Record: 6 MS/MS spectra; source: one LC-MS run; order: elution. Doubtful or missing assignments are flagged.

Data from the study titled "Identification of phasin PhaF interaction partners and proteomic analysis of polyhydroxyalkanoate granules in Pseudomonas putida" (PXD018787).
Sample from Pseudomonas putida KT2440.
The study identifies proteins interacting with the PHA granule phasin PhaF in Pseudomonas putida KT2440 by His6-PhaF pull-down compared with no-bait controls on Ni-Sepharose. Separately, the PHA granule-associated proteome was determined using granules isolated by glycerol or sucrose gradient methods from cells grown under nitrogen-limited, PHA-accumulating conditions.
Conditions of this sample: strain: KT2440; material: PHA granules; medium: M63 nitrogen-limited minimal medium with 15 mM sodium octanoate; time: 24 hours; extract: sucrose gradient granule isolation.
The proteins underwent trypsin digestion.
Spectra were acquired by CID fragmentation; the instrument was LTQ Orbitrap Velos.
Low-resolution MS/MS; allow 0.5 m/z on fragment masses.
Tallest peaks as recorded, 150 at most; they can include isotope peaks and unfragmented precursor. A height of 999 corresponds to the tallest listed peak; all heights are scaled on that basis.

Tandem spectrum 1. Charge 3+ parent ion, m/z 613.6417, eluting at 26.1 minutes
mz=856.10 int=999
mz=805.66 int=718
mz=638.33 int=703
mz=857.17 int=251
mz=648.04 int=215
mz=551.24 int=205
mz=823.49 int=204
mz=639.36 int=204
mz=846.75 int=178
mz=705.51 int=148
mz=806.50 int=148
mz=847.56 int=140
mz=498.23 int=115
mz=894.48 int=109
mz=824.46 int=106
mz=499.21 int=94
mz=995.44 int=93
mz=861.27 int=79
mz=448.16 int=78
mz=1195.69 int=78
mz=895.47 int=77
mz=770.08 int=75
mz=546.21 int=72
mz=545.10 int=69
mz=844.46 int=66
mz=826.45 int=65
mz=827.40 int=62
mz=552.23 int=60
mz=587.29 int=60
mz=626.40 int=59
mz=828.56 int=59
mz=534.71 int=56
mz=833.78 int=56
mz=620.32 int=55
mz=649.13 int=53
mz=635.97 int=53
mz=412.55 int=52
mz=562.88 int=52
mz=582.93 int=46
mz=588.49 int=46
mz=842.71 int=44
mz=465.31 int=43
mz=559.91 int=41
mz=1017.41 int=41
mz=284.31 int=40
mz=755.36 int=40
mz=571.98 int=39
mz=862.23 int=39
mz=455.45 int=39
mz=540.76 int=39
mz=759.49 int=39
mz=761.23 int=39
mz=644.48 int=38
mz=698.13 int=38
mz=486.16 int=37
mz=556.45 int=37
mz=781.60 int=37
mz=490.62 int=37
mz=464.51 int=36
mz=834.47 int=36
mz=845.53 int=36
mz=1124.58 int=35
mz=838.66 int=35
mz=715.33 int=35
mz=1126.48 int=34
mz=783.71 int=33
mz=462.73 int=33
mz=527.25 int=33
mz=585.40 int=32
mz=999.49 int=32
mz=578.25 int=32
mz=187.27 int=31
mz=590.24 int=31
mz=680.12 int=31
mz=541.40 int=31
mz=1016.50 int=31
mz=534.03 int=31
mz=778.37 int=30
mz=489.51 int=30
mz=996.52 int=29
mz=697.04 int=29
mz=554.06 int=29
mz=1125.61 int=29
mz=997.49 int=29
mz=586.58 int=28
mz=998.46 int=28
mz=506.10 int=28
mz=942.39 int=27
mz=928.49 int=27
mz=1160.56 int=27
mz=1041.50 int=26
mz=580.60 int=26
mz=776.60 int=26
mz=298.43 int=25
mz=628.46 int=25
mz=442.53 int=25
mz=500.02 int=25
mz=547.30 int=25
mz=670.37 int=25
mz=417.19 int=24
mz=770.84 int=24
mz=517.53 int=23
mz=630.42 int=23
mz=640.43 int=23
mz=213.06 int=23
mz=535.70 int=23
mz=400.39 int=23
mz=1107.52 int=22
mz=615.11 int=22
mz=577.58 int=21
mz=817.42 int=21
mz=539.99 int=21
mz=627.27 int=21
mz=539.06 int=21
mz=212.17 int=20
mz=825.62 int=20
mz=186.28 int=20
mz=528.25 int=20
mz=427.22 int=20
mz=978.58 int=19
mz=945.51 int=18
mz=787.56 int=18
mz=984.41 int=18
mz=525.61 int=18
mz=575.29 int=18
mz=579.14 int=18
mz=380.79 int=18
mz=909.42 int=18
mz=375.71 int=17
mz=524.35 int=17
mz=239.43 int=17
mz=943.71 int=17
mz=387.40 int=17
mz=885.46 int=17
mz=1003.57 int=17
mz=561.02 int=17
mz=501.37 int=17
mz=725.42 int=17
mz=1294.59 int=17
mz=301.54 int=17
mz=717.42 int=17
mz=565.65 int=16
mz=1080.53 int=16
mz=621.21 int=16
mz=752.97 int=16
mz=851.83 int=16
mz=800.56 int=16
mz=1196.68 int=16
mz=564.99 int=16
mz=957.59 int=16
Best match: KTAEDVAETAK(cam)SSTTSR
Confidence: strong, 90%
Close rivals: none
Chemical formula: C73H127N23O32
Theoretical neutral mass: 1837.9017 Da
Bonds covered: 11 of 16
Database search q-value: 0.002
Interpreted peaks: 551.24 [y5+] | 638.33 [y6+] | 823.49 [y7+] | 894.48 [y8+] | 995.44 [y9+] | 498.23 [y9++] | 1124.58 [y10+] | 1195.69 [y11+] | 648.04 [y12++] | 705.51 [y13++] | 805.66 [y15++] | 856.10 [y16++] | 644.48 [b6+] | 715.33 [b7+] | 844.46 [b8+] | 1016.50 [b10+] | 552.23 [y5+ isotope] | 639.36 [y6+ isotope] | 824.46 [y7+ isotope] | 845.53 [b8+ isotope] | 895.47 [y8+ isotope] | 996.52 [y9+ isotope] | 1125.61 [y10+ isotope] | 1196.68 [y11+ isotope]

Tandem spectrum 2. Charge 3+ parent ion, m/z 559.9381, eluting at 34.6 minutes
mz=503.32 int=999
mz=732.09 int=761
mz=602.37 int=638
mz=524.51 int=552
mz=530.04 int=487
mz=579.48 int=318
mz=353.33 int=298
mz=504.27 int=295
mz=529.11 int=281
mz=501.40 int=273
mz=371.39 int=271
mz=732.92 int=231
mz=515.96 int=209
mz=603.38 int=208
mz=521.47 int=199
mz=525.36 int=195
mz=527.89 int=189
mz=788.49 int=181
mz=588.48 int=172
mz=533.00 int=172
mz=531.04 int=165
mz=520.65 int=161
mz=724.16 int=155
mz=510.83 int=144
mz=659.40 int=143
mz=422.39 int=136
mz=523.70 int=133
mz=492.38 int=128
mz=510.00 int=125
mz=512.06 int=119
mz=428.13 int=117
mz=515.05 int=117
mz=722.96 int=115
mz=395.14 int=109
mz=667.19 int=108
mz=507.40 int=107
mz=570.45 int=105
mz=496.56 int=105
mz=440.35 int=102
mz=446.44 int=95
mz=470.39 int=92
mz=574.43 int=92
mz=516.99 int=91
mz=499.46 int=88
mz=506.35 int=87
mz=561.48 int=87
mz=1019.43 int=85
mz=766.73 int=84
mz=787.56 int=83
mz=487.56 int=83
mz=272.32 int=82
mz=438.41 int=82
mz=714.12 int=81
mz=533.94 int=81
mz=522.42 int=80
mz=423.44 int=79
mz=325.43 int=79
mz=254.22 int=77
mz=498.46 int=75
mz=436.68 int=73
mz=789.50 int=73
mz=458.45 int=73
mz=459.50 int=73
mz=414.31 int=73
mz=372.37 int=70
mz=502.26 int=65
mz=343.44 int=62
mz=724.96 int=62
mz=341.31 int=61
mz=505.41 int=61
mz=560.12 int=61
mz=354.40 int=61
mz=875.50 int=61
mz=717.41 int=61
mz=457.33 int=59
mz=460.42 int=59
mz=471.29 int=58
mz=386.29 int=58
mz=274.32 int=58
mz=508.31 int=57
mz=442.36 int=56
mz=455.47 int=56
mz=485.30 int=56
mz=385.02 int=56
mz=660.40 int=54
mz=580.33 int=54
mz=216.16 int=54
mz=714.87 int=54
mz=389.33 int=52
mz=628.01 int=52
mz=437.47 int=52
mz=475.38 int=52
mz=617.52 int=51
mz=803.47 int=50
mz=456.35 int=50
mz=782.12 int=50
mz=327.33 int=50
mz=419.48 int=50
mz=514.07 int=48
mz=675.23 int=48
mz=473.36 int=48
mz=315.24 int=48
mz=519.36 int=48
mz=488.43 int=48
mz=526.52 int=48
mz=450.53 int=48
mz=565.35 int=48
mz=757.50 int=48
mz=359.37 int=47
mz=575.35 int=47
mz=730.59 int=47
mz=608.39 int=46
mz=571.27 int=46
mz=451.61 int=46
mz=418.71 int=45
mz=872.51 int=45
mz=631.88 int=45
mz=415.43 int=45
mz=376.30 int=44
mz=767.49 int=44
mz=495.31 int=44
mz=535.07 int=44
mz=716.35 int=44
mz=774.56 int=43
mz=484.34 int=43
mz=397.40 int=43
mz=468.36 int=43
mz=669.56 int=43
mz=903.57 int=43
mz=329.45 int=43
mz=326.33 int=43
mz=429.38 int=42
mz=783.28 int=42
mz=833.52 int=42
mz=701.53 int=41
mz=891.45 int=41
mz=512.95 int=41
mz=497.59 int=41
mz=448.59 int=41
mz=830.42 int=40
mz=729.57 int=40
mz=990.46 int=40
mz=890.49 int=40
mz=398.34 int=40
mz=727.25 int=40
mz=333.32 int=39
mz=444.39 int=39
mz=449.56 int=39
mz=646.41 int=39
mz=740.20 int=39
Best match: NTEKE(cam)GSSWVGGIEK
Confidence: weak, 50%
Close rivals: NTEK(cam)EGSSWVGGIEK (very weak, 15%); NTE(cam)KEGSSWVGGIEK (very weak, 5%); none of these (very weak, 30%)
Interpreted peaks, assuming the first: 389.33 [y3+] | 446.44 [y4+] | 503.32 [y5+] | 602.37 [y6+] | 788.49 [y7+] | 395.14 [y7++] | 875.50 [y8+] | 438.41 [y8++] | 1019.43 [y10+] | 732.09 [y13++] | 216.16 [b2+] | 659.40 [b5+] | 716.35 [b6+] | 803.47 [b7+] | 890.49 [b8+] | 588.48 [b10++] | 766.73 [b14++] | 530.04 [b9-H2O++] | 579.48 [b10-H2O++] | 504.27 [y5+ isotope] | 660.40 [b5+ isotope] | 789.50 [y7+ isotope]

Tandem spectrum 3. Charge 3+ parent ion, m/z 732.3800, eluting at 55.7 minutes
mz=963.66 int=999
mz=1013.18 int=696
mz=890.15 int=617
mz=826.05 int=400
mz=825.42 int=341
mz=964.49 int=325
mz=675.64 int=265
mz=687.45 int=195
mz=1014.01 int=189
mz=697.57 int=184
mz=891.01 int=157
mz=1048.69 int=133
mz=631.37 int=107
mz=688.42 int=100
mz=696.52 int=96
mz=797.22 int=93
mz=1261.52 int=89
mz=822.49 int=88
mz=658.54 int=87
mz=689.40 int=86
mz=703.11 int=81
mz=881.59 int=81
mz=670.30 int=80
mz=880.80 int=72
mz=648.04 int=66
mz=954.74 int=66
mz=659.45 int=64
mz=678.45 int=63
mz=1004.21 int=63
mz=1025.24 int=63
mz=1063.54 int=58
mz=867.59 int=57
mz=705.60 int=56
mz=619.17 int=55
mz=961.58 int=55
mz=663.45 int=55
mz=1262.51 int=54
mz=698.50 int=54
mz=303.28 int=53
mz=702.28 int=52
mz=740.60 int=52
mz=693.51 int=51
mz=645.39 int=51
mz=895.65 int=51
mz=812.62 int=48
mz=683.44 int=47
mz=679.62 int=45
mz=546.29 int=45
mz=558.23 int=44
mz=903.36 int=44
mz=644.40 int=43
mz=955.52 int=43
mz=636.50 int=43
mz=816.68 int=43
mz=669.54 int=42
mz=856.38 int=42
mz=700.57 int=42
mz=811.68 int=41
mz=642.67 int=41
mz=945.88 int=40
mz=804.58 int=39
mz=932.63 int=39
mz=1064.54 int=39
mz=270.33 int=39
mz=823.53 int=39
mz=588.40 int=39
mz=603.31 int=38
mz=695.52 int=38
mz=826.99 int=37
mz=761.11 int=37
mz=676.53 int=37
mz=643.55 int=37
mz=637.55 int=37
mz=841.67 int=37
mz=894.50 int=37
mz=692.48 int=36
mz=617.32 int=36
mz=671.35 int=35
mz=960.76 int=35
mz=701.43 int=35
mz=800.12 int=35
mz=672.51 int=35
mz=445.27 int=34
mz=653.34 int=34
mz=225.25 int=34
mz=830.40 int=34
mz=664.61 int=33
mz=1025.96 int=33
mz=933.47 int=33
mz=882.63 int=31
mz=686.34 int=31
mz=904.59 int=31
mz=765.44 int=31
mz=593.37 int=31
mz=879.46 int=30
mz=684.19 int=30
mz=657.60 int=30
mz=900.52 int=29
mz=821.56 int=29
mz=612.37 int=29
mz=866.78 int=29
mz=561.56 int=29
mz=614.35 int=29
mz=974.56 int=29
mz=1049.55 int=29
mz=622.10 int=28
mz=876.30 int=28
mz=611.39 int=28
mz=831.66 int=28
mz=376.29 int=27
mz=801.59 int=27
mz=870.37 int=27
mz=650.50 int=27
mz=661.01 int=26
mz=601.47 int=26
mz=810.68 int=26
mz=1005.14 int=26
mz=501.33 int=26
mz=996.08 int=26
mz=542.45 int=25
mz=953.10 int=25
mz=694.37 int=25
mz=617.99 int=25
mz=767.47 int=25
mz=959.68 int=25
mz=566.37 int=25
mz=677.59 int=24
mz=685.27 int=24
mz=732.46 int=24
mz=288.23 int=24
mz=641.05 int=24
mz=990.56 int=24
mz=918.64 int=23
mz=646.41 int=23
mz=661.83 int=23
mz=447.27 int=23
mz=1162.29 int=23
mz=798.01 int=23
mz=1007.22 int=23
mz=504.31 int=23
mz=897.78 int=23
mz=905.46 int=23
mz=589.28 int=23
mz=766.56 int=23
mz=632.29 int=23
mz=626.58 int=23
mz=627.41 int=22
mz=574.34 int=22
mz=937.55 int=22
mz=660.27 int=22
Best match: VAVFEGLNAGDKD(cam)FSSIIQK
Confidence: very weak, 30%
Close rivals: VAVFEGLNAGD(cam)KDFSSIIQK (very weak, 30%); VAVFEGLNAGDK(cam)DFSSIIQK (very weak, 15%); none of these (very weak, 25%)
Interpreted peaks, assuming the first: 501.33 [y4+] | 588.40 [y5+] | 822.49 [y7+] | 797.22 [y14++] | 825.42 [y15++] | 890.15 [y16++] | 963.66 [y17++] | 1013.18 [y18++] | 1048.69 [y19++] | 546.29 [b5+] | 603.31 [b6+] | 830.40 [b8+] | 687.45 [b13++] | 675.64 [y6+ or y18+++] | 823.53 [y7+ isotope]

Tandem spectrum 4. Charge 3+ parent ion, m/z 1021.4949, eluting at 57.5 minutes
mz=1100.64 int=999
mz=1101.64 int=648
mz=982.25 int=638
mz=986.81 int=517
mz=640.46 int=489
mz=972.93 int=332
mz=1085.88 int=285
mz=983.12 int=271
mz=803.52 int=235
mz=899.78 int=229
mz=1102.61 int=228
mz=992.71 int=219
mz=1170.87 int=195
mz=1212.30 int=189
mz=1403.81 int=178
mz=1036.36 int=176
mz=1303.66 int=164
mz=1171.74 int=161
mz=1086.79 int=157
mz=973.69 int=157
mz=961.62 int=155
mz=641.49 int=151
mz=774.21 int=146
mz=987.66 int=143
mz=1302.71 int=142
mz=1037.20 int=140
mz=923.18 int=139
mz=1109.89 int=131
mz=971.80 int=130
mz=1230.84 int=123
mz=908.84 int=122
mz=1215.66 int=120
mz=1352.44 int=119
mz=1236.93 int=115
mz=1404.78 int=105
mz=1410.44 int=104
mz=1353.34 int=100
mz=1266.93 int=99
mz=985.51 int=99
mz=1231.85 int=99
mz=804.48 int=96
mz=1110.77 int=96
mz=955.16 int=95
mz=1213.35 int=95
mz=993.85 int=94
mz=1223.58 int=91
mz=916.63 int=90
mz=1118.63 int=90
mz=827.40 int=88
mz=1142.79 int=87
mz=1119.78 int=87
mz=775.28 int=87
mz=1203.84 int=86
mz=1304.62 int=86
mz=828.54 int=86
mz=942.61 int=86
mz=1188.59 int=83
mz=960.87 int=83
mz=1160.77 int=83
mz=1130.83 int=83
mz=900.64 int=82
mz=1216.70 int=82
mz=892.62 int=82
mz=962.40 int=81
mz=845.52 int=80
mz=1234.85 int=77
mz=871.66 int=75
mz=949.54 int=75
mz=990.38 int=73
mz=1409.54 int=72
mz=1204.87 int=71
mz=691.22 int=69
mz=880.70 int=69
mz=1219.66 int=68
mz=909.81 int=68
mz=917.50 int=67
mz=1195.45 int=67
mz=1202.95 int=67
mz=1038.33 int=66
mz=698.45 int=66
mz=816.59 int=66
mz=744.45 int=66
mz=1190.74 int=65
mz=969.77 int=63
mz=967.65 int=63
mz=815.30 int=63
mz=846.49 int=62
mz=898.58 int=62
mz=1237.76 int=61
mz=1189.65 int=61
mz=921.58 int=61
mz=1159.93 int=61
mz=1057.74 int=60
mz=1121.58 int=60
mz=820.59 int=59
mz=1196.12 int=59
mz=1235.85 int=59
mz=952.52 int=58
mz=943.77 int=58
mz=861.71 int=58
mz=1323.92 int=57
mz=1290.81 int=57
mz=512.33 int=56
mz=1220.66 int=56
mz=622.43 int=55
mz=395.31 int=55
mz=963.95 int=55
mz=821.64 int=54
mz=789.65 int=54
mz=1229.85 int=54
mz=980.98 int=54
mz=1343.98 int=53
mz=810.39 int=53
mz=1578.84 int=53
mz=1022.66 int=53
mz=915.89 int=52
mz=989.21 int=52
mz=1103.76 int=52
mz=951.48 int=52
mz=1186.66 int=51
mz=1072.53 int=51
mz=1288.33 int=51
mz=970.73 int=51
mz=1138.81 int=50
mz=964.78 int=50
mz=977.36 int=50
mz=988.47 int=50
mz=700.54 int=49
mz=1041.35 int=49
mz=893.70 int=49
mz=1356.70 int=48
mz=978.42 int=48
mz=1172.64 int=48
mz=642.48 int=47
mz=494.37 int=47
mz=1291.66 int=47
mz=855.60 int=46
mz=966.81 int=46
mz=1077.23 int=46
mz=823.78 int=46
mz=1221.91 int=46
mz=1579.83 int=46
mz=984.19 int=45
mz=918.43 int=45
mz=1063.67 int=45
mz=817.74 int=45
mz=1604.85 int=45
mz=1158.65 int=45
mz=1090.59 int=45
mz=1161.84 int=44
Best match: FPN(deam)GNAAATPFVDKDITSDPSIYPPAEVK
Confidence: moderate, 75%
Close rivals: FPNGN(deam)AAATPFVDKDITSDPSIYPPAEVK (very weak, 15%)
Interpreted peaks, assuming the first: 640.46 [y6+] | 803.52 [y7+] | 916.63 [y8+] | 1100.64 [y10+] | 1215.66 [y11+] | 1302.71 [y12+] | 1403.81 [y13+] | 816.59 [y15++] | 1109.89 [y20++] | 1266.93 [y24++] | 1352.44 [y26++] | 744.45 [b8+] | 845.52 [b9+] | 942.61 [b10+] | 1188.59 [b12+] | 1303.66 [b13+] | 982.25 [b19++] | 1130.83 [b22++] | 1212.30 [b23++] | 622.43 [y6-H2O+] | 898.58 [y8-H2O+] | 827.40 [b9-H2O+] | 1072.53 [b11-NH3+] | 972.93 [y28+++ or b19-H2O++] | 641.49 [y6+ isotope] | 804.48 [y7+ isotope] | 917.50 [y8+ isotope] | 943.77 [b10+ isotope] | 1101.64 [y10+ isotope] | 1189.65 [b12+ isotope] | 1216.70 [y11+ isotope] | 1304.62 [b13+ isotope] | 1404.78 [y13+ isotope]

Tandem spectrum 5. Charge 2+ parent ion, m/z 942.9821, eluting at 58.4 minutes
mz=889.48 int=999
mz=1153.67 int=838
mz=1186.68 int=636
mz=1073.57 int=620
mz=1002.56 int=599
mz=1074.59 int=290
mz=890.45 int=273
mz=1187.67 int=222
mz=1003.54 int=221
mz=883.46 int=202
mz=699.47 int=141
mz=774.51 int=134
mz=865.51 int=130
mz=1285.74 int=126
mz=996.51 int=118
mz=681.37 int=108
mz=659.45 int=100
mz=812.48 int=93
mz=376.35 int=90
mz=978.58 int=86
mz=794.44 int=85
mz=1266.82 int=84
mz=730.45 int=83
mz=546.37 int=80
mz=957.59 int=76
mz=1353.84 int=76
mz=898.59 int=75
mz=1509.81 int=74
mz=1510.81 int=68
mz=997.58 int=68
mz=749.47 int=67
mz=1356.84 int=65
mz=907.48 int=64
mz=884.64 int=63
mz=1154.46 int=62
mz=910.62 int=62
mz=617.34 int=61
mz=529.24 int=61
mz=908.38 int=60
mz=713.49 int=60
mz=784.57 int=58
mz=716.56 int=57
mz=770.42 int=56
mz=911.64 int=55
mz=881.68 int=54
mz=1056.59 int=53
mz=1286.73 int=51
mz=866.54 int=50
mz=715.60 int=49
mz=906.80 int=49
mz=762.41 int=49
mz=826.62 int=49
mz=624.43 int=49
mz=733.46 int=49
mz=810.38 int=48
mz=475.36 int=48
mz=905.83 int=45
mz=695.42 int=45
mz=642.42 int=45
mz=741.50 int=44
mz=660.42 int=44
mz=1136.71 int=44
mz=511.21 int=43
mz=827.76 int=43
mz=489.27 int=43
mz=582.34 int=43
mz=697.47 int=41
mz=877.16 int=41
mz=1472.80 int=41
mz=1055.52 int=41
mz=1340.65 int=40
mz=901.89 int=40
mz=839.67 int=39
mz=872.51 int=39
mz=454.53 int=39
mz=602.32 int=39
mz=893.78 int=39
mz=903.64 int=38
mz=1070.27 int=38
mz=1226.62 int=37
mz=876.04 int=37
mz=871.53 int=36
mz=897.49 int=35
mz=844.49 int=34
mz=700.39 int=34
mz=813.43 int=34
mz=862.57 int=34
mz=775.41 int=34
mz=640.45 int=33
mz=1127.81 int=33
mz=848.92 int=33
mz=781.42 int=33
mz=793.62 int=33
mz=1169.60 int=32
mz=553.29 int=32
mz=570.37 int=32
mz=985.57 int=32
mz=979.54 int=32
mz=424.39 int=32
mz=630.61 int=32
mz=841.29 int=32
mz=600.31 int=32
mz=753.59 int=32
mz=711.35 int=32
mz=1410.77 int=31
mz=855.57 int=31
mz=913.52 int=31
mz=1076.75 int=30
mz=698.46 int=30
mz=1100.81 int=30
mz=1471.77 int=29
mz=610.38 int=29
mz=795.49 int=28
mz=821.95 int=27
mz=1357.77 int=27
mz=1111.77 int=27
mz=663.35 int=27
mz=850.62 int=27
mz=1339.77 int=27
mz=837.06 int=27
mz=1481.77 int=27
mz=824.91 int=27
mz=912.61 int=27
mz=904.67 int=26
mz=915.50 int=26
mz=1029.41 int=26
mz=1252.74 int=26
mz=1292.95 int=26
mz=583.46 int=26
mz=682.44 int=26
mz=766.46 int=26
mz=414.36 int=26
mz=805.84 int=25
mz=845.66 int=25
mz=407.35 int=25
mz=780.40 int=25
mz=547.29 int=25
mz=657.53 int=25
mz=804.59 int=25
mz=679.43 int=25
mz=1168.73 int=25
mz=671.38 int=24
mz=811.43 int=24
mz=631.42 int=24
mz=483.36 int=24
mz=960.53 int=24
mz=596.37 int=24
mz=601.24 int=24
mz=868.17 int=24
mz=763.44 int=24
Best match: GLN(deam)GADAVLALDDIAVSNR
Confidence: strong, 85%
Close rivals: none of these (very weak, 15%)
Chemical formula: C79H133N23O30
Theoretical neutral mass: 1883.9589 Da
Bonds covered: 12 of 18
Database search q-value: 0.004
Interpreted peaks: 376.35 [y3+] | 475.36 [y4+] | 546.37 [y5+] | 659.45 [y6+] | 774.51 [y7+] | 889.48 [y8+] | 1002.56 [y9+] | 1073.57 [y10+] | 1186.68 [y11+] | 1285.74 [y12+] | 1356.84 [y13+] | 1471.77 [y14+] | 529.24 [b6+] | 600.31 [b7+] | 699.47 [b8+] | 812.48 [b9+] | 883.46 [b10+] | 996.51 [b11+] | 1226.62 [b13+] | 1410.77 [b15+] | 1509.81 [b16+] | 642.42 [y6-NH3+] | 985.57 [y9-NH3+] | 1056.59 [y10-NH3+] | 1169.60 [y11-NH3+] | 511.21 [b6-H2O+] | 582.34 [b7-H2O+] | 681.37 [b8-H2O+] | 794.44 [b9-H2O+] | 865.51 [b10-H2O+] | 978.58 [b11-H2O+] | 671.38 [a8+] | 547.29 [y5+ isotope] | 660.42 [y6+ isotope] | 700.39 [b8+ isotope] | 775.41 [y7+ isotope] | 813.43 [b9+ isotope] | 884.64 [b10+ isotope] | 890.45 [y8+ isotope] | 997.58 [b11+ isotope] | 1003.54 [y9+ isotope] | 1074.59 [y10+ isotope] | 1187.67 [y11+ isotope] | 1286.73 [y12+ isotope] | 1357.77 [y13+ isotope] | 1510.81 [b16+ isotope]

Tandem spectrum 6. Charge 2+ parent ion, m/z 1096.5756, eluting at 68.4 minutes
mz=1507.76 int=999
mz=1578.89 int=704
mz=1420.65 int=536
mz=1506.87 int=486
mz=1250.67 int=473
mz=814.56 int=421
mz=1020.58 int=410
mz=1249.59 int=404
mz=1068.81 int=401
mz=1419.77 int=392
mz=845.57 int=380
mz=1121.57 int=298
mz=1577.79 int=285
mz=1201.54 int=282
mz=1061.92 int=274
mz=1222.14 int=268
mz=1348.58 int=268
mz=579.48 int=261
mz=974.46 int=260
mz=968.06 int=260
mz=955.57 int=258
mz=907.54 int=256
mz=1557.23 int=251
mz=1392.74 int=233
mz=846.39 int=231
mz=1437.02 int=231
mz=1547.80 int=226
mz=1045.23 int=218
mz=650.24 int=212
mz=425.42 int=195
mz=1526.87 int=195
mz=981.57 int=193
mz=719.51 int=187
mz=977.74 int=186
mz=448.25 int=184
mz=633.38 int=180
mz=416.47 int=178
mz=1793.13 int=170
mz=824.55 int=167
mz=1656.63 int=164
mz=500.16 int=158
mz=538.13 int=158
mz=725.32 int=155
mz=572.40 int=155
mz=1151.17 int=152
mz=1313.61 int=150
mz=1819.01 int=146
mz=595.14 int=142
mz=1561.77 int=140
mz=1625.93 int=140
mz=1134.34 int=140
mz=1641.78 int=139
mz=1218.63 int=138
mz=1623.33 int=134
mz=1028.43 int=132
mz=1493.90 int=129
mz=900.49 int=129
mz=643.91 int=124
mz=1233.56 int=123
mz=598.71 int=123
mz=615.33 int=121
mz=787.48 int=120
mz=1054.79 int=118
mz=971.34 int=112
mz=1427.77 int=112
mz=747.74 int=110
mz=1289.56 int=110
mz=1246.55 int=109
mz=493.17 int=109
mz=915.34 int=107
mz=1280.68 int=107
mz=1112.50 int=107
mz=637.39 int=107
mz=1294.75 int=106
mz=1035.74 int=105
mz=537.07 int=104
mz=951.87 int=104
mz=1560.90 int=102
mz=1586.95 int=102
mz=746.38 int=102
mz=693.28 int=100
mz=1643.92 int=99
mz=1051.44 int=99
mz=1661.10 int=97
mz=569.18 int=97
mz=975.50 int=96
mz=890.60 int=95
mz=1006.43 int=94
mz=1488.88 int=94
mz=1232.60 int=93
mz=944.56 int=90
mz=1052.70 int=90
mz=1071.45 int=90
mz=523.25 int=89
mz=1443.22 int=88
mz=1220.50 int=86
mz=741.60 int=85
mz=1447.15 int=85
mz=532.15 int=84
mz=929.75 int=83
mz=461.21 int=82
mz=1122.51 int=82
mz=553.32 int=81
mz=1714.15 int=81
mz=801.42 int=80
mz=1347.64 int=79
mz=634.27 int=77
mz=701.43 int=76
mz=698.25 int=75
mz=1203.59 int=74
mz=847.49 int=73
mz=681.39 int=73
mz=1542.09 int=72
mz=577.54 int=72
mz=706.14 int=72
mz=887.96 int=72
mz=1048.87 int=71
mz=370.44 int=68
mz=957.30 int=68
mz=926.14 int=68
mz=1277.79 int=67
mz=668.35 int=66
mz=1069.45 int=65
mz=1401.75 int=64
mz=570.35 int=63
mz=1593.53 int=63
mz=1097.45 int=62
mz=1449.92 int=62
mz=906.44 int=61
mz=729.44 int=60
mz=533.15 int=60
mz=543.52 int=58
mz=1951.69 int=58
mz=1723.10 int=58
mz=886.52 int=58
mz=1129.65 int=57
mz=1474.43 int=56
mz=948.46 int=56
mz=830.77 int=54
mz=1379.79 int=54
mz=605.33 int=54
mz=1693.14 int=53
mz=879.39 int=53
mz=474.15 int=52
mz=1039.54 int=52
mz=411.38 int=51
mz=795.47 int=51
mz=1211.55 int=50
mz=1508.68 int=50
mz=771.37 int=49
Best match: EGITTLASGLQFEVLTAGEGAK
Confidence: strong, 90%
Close rivals: none
Chemical formula: C96H158N24O34
Theoretical neutral mass: 2191.1372 Da
Bonds covered: 11 of 21
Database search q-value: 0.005
Interpreted peaks: 461.21 [y5+] | 532.15 [y6+] | 633.38 [y7+] | 746.38 [y8+] | 845.57 [y9+] | 974.46 [y10+] | 1121.57 [y11+] | 1249.59 [y12+] | 1419.77 [y14+] | 1506.87 [y15+] | 1577.79 [y16+] | 615.33 [b6+] | 1218.63 [b12+] | 1347.64 [b13+] | 729.44 [y8-NH3+] | 1232.60 [y12-NH3+] | 1401.75 [y14-H2O+] | 701.43 [y14-H2O++] | 668.35 [b7-H2O+] | 1643.92 [b16-NH3+] | 474.15 [a5+] | 634.27 [y7+ isotope] | 846.39 [y9+ isotope] | 975.50 [y10+ isotope] | 1122.51 [y11+ isotope]